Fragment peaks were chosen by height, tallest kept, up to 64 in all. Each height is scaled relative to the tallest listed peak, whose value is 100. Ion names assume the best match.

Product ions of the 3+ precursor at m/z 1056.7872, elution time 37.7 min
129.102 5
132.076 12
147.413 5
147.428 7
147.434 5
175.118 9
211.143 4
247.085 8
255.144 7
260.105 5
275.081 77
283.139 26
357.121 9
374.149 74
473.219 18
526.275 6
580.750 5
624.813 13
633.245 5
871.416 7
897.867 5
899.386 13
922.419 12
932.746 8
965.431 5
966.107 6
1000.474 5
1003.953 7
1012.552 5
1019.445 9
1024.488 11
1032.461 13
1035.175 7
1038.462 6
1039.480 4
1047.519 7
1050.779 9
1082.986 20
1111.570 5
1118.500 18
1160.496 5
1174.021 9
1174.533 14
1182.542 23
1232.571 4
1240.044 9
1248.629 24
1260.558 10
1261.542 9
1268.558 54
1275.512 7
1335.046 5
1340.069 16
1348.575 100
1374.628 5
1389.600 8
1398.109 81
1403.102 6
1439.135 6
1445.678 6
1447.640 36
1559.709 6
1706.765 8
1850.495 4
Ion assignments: y1 +R at 175.118, y4 +GFF at 526.275, y7 +GC[+57.0215]K at 871.416, y8 +E at 1000.474, y9 +C[+57.0215] at 1160.496, y9++ at 580.750, y10 +T at 1261.542, y11 +L at 1374.628, y12 +A at 1445.678, y13 +N at 1559.709, y14 +F at 1706.765, y15++ +H at 922.419, y16++ +Y at 1003.953, y17++ +G at 1032.461, y18++ +T at 1082.986, y19++ +A at 1118.500, y20++ +Q at 1182.542, y21++ +D at 1240.044, y22++ +G at 1268.558, y23++ +C[+57.0215] at 1348.575, y24++ +V at 1398.109, y25++ +V at 1447.640, y25+++ at 965.431, b2 +NC[+57.0215] at 275.081, b3 +V at 374.149, b4 +V at 473.219, b5 +C[+57.0215] at 633.245, b16++ at 897.867, y20-NH3++ at 1174.021, y23-NH3++ at 1340.069, y24-NH3++ at 1389.600, y25-NH3++ at 1439.135, b3-NH3 at 357.121, a2 at 247.085, parent-H2O+++ at 1050.779, internal C[+57.0215]V at 260.105, y20-NH3++ isotope at 1174.533
Assignment: NC[+57.0215]VVC[+57.0215]GDQATGYHFNALTC[+57.0215]EGC[+57.0215]KGFFR [very high]
PTMs: carbamidomethylation on C2, carbamidomethylation on C5, carbamidomethylation on C19 and carbamidomethylation on C22; Share of listed intensity explained: 76%; Observed mass: 3167.340 Da

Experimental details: Sample conditions: run type: standard. Fragmentation technique: HCD. Origin: chemical peptide synthesis.